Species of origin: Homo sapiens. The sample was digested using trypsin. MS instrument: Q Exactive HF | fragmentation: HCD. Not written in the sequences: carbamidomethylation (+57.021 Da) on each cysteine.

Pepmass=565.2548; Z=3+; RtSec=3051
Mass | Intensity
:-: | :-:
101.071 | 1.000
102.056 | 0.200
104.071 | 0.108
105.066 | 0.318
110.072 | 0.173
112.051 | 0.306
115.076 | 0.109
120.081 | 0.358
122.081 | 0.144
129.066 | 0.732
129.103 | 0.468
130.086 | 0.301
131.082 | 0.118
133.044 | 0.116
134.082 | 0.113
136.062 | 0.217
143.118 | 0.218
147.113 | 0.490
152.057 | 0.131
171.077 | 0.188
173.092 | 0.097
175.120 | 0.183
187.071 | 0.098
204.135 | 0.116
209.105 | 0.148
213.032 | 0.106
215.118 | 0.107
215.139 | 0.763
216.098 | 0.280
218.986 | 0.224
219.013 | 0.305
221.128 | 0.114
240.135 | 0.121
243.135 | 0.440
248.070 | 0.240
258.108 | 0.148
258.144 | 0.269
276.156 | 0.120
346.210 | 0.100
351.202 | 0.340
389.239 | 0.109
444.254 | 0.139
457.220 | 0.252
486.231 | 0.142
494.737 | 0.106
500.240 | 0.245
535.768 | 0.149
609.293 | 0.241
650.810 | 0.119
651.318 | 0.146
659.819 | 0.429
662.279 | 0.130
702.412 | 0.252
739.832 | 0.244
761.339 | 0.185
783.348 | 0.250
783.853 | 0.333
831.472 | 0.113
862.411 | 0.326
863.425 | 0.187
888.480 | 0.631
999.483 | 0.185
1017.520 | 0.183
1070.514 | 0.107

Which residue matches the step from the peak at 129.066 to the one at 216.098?
Delta = 87.032; match: serine (S) (residue mass 87.032).

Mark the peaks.
mz,ion
101.071,a_2
102.056,immonium E
110.072,immonium H
120.081,immonium F
129.066,b_2
129.103,y_1-H2O
130.086,y_1-NH3
133.044,immonium C(cam)
147.113,y_1
216.098,b_3
258.144,y_2-H2O
276.156,y_2
389.239,y_3
457.220,internal TFAH
500.240,y_8^2
609.293,y_10^2
650.810,y_11-H2O^2
659.819,y_11^2
739.832,y_12^2
783.348,y_13^2
783.853,y_13^2 M+1
862.411,y_7
999.483,y_8
1070.514,y_9

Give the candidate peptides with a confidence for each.
GASCTFAHSQEELEK, probability 99%

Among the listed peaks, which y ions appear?
y1, y2, y3, y7, y8, y9, y10, y11, y12 and y13.

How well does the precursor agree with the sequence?
By calculation the m/z is 565.2544, which means an error of +0.7 ppm.